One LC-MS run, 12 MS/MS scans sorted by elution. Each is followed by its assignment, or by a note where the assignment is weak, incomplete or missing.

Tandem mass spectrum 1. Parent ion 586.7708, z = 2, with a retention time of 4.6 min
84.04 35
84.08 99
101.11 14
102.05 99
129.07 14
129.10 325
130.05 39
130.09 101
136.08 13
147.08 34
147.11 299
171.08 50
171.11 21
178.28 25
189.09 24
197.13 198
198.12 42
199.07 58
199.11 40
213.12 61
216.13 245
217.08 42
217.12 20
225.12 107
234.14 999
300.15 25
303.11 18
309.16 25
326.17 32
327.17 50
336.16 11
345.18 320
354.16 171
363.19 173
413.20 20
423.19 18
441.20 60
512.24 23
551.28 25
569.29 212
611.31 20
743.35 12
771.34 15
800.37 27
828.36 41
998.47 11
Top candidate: RPEEVC[Carbamidomethyl]GPTQ
Estimated probability: 85%
Other candidates: none
Peak assignments:
y1+: 147.08
y3+: 345.18
b4+: 512.24
b5+: 611.31
b6+: 771.34
b7+: 828.36
y1-H2O+: 129.07
y1-NH3+: 130.05
y3-H2O+: 327.17
a6+: 743.35
a7+: 800.37
immonium E-H2O: 84.04
immonium E: 102.05

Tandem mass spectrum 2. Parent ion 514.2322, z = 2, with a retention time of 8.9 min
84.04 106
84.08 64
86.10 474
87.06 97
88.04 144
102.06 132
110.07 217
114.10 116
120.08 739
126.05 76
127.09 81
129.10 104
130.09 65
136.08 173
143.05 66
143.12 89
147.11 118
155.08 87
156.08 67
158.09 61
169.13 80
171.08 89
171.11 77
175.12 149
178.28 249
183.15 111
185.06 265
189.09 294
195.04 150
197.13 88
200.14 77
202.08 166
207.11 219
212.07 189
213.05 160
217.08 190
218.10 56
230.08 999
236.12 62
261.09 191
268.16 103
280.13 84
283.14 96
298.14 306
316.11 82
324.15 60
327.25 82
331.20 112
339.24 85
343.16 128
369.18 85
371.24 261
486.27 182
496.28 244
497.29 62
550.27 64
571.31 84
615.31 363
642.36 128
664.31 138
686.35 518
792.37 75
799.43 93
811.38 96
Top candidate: SEFNNNFR
Estimated probability: 70%
Other candidates: none
Peak assignments:
y1+: 175.12
y4+: 550.27
y5+: 664.31
y6+: 811.38
b2+: 217.08
y1-NH3+: 158.09
a2+: 189.09
immonium E-H2O: 84.04
immonium N: 87.06
immonium E: 102.06
immonium F: 120.08

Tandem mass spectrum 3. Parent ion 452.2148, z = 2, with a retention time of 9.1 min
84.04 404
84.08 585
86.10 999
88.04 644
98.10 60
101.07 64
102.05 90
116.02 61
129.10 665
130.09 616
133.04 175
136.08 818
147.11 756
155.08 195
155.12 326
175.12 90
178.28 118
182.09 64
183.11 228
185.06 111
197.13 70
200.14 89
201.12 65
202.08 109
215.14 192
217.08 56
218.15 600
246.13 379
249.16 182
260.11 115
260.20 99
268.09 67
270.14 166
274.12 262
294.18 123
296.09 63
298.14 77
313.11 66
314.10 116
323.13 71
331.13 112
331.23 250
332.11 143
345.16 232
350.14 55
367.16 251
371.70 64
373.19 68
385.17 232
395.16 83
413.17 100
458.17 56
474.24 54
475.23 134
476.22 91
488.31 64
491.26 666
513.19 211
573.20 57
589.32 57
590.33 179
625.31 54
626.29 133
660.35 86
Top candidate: D[Dehydrated]DTVC[Carbamidomethyl]LAK
Estimated probability: 35%
Other candidates: DD[Dehydrated]TVC[Carbamidomethyl]LAK (35%); DDT[Dehydrated]VC[Carbamidomethyl]LAK (20%)
Peak assignments, assuming the first:
y1+: 147.11
y2+: 218.15
y3+: 331.23
y4+: 491.26
y5+: 590.33
b3+: 314.10
b4+: 413.17
b5+: 573.20
y1-H2O+: 129.10
y1-NH3+: 130.09
y2-H2O+: 200.14
y2-NH3+: 201.12
y4-NH3+: 474.24
b3-H2O+: 296.09
b4-H2O+: 395.16
a2+: 185.06
a4+: 385.17
int(C[Carbamidomethyl]LA): 345.16
int(VC[Carbamidomethyl]L): 373.19
immonium K-NH3: 84.08
immonium L/I: 86.10
immonium D: 88.04
immonium C(cam): 133.04

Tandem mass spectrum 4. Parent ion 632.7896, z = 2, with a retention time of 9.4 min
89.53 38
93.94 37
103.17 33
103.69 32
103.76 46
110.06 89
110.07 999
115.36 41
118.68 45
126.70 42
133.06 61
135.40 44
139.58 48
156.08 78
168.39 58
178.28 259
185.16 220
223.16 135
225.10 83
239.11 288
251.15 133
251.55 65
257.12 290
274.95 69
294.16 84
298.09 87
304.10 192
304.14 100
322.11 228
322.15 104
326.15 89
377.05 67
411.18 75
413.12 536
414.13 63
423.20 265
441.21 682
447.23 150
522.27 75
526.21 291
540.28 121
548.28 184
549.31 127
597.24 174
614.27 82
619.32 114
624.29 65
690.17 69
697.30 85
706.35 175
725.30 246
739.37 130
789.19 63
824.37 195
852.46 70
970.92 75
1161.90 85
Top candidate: DC[Carbamidomethyl]HLAQVPSHT
Estimated probability: 99%
Other candidates: none
Peak assignments:
y2+: 257.12
y4+: 441.21
y5+: 540.28
y7+: 739.37
y8+: 852.46
b3+: 413.12
b4+: 526.21
b5+: 597.24
b6+: 725.30
b7+: 824.37
y2-H2O+: 239.11
y3-H2O+: 326.15
y4-H2O+: 423.20
y5-H2O+: 522.27
int(HL-CO): 223.16
int(SH): 225.10
int(HL): 251.15
int(C[Carbamidomethyl]H): 298.09
int(PSH-H2O): 304.14
int(PSH): 322.15
int(C[Carbamidomethyl]HL): 411.18
immonium H: 110.07

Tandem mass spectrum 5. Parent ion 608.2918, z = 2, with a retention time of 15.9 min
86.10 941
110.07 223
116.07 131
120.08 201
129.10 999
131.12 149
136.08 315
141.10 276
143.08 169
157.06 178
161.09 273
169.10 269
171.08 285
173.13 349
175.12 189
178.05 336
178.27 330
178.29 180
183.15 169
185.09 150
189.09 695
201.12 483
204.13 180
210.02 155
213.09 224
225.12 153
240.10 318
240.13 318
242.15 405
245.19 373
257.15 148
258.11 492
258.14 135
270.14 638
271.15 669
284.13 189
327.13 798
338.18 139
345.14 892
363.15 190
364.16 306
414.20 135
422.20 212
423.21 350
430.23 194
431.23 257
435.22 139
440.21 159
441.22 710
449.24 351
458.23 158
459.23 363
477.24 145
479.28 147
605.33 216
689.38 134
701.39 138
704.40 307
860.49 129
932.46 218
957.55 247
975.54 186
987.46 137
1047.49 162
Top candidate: APDAC[Carbamidomethyl]DNILAR
Estimated probability: 45%
Other candidates: none
Peak assignments:
y1+: 175.12
y6+: 701.39
y8+: 932.46
y9+: 1047.49
b2+: 169.10
b3+: 284.13
y8-NH3++: 458.23
a2+: 141.10
immonium L/I: 86.10

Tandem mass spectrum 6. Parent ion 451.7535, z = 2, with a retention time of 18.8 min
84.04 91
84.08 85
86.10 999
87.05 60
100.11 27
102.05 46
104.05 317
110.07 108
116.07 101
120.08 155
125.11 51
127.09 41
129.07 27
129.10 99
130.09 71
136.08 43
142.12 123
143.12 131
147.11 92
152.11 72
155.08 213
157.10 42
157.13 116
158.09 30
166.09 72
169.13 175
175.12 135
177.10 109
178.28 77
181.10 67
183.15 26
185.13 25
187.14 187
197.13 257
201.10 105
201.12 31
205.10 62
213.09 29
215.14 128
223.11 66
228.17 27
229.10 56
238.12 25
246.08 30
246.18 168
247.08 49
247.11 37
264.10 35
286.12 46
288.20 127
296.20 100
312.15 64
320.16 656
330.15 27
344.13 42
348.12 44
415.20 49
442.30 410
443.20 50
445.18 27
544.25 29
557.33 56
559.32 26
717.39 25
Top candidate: LTMDPVVK
Estimated probability: 98%
Other candidates: none
Peak assignments:
y1+: 147.11
y2+: 246.18
y4+: 442.30
y5+: 557.33
b2+: 215.14
y1-H2O+: 129.10
y1-NH3+: 130.09
y2-H2O+: 228.17
b2-H2O+: 197.13
b4-H2O+: 443.20
a2+: 187.14
int(PVV): 296.20
int(DPV): 312.15
int(MDP): 344.13
int(TMD): 348.12
immonium K-NH3: 84.08
immonium L/I: 86.10
immonium M: 104.05

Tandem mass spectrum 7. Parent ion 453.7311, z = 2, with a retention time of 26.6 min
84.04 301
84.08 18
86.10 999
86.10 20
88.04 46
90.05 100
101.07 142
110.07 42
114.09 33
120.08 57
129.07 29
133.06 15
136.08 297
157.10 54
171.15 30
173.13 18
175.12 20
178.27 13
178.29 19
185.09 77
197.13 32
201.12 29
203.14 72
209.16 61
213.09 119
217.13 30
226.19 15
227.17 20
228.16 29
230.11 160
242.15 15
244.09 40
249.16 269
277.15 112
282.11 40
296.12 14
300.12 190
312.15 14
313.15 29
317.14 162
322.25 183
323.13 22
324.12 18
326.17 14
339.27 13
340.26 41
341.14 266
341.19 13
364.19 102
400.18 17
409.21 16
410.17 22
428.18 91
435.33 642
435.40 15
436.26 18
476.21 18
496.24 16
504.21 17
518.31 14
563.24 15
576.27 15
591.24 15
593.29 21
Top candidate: YISPDQLA
Estimated probability: 45%
Other candidates: none
Peak assignments:
y1+: 90.05
y2+: 203.14
b2+: 277.15
b3+: 364.19
b5+: 576.27
a2+: 249.16
int(SPD-H2O): 282.11
int(SPD): 300.12
int(PDQ): 341.14
int(SPDQ): 428.18
immonium Q-NH3: 84.04
immonium L/I: 86.10
immonium D: 88.04
immonium Q: 101.07
immonium Y: 136.08

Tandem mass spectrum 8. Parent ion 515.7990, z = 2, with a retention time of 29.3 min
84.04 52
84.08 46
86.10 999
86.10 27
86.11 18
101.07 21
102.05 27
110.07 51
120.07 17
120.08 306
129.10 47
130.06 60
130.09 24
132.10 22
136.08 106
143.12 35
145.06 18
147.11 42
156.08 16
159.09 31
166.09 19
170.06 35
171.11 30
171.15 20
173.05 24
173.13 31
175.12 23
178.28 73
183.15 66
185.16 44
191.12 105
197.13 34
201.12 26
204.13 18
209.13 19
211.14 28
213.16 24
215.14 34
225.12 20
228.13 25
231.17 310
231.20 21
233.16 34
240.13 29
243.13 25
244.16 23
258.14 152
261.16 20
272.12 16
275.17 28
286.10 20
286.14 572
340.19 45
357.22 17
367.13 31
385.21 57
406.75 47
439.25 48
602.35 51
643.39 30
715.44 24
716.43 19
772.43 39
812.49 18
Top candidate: AFPLEVVQK
Estimated probability: 80%
Other candidates: none
Peak assignments:
y1+: 147.11
y2+: 275.17
y5+: 602.35
y6+: 715.44
y7+: 812.49
y7++: 406.75
y1-H2O+: 129.10
y1-NH3+: 130.09
y2-NH3+: 258.14
y3-NH3+: 357.22
a2+: 191.12
int(PL-CO): 183.15
int(PL): 211.14
int(LE-CO): 215.14
int(VQ): 228.13
int(LE): 243.13
int(PLE): 340.19
int(PLEV): 439.25
immonium E-H2O: 84.04
immonium K-NH3: 84.08
immonium L/I: 86.10
immonium Q: 101.07
immonium E: 102.05
immonium F: 120.08

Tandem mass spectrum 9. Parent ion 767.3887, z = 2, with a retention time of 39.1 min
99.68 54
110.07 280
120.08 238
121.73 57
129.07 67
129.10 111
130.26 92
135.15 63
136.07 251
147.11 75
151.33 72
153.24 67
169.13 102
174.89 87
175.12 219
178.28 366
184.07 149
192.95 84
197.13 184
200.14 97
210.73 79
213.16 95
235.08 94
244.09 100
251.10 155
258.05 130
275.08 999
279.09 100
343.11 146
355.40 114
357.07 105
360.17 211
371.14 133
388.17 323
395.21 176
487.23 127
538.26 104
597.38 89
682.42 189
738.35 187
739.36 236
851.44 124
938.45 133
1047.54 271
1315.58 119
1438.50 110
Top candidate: [Carbamidomethyl]-C[Carbamidomethyl]GLVPVLAENYNK
Estimated probability: 70%
Other candidates: none
Peak assignments:
y1+: 147.11
y4+: 538.26
y6+: 738.35
y7+: 851.44
y9+: 1047.54
b2+: 275.08
b3+: 388.17
b4+: 487.23
y1-H2O+: 129.10
a3+: 360.17
immonium Y: 136.07

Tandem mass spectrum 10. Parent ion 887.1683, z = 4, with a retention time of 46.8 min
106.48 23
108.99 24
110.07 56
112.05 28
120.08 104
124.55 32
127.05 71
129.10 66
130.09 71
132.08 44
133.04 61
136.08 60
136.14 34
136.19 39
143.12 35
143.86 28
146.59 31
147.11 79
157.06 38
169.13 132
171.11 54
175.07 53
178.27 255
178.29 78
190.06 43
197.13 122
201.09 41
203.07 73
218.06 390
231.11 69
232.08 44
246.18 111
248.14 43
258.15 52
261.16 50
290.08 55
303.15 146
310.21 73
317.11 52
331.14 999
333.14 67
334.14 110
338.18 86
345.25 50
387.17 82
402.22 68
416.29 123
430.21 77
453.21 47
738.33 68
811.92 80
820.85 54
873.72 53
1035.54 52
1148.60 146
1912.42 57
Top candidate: C[Carbamidomethyl]GLVPVLAENYNKSDN[Deamidated]C[Carbamidomethyl]EDTPEAGYFAIAVVK via the M+1 peak
Estimated probability: 20%
Other candidates: C[Carbamidomethyl]GLVPVLAENYN[Deamidated]KSDNC[Carbamidomethyl]EDTPEAGYFAIAVVK via the M+1 peak (20%); C[Carbamidomethyl]GLVPVLAEN[Deamidated]YNKSDNC[Carbamidomethyl]EDTPEAGYFAIAVVK via the M+1 peak (15%)
Peak assignments, assuming the first:
y1+: 147.11
y2+: 246.18
y3+: 345.25
y4+: 416.29
b2+: 218.06
b3+: 331.14
b4+: 430.21
y1-H2O+: 129.10
y1-NH3+: 130.09
b10-H2O+: 1035.54
a1+: 133.04
a2+: 190.06
a3+: 303.15
a4+: 402.22
int(GL-CO): 143.12
int(VP-CO): 169.13
int(GL): 171.11
int(SD-CO): 175.07
int(VP): 197.13
int(AE): 201.09
int(SD): 203.07
int(C[Carbamidomethyl]E): 290.08
int(LVP): 310.21
immonium F: 120.08
immonium Y: 136.08

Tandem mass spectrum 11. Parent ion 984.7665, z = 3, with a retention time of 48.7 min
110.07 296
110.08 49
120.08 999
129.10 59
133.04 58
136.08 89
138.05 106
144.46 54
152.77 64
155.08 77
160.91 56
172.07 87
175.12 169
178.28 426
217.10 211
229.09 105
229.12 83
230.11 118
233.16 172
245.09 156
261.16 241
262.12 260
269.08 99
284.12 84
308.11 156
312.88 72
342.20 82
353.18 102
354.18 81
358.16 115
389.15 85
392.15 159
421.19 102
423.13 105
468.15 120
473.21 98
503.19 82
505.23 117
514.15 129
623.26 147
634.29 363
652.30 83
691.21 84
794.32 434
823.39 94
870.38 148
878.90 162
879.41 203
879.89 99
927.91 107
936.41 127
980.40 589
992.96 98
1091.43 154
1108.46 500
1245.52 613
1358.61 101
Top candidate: FNNGDC[Carbamidomethyl]FILDLGNNIHQWC[Carbamidomethyl]GSNSNR
Estimated probability: 90%
Other candidates: none
Peak assignments:
y1+: 175.12
y6+: 634.29
y7+: 794.32
y8+: 980.40
y9+: 1108.46
y10+: 1245.52
y10++: 623.26
y11+: 1358.61
y15++: 878.90
y16++: 936.41
y17++: 992.96
b2+: 262.12
y4-NH3+: 473.21
y7-NH3++: 389.15
y9-NH3+: 1091.43
y15-NH3++: 870.38
y16-NH3++: 927.91
b2-NH3+: 245.09
b6-NH3+: 691.21
int(NG): 172.07
int(NN): 229.09
int(LD): 229.12
int(FI-CO): 233.16
int(FI): 261.16
int(C[Carbamidomethyl]F): 308.11
int(ILD): 342.20
int(C[Carbamidomethyl]FI): 421.19
int(DC[Carbamidomethyl]F): 423.13
immonium H: 110.07
immonium F: 120.08
immonium C(cam): 133.04
y15++ M+1: 879.41

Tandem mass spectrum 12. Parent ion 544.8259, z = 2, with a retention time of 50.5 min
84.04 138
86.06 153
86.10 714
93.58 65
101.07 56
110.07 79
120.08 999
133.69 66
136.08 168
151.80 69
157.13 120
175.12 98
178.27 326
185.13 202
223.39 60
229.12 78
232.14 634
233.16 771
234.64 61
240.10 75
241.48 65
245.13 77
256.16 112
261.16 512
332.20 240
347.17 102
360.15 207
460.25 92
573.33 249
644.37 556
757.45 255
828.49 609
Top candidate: FLALALLDGR
Estimated probability: 99%
Other candidates: none
Peak assignments:
y1+: 175.12
y2+: 232.14
y3+: 347.17
y4+: 460.25
y5+: 573.33
y6+: 644.37
y7+: 757.45
y8+: 828.49
b2+: 261.16
b3+: 332.20
a2+: 233.16
int(LA-CO): 157.13
int(LA): 185.13
int(LD): 229.12
int(ALA): 256.16
immonium L/I: 86.10
immonium F: 120.08

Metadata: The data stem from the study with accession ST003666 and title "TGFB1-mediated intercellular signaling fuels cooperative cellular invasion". This sample is of Homo sapiens origin. Conditioned media from leader and follower cultures; label-free LC-MS/MS proteomics on Orbitrap Fusion Lumos, searched against human UniProtKB/Swiss-Prot. Sample conditions: material: conditioned medium; strain: follower subpopulation. Digestion was done with trypsin. Instrument used: Thermo Orbitrap Fusion Lumos Tribrid. Fragmentation used: HCD.